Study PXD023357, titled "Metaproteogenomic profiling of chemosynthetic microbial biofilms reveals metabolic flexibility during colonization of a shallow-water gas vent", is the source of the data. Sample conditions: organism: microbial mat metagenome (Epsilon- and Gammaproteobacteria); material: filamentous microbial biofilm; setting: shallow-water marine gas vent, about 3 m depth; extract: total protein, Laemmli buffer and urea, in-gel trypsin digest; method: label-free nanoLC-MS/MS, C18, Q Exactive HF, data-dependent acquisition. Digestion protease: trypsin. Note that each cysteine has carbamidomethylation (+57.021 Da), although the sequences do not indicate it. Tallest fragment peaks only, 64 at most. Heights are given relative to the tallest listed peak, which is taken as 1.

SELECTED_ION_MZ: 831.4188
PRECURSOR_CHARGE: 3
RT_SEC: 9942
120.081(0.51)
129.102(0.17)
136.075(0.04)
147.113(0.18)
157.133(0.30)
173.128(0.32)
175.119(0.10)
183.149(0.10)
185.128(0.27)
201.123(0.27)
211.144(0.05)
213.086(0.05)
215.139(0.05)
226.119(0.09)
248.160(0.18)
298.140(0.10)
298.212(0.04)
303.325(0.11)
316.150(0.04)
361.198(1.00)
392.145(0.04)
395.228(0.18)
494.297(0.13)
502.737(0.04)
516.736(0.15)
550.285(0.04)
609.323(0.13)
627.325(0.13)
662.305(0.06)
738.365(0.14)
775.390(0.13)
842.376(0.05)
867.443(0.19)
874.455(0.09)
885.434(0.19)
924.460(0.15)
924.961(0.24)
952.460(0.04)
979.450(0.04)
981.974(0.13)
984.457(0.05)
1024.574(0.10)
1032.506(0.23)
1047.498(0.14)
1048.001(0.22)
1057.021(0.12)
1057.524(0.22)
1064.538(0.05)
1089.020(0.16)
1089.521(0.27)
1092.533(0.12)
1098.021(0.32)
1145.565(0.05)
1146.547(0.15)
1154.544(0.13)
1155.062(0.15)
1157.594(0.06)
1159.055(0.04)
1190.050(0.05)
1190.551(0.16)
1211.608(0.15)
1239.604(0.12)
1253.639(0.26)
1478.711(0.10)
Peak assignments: none
Likeliest peptide: not identified
Precursor neutral mass: 2491.235 Da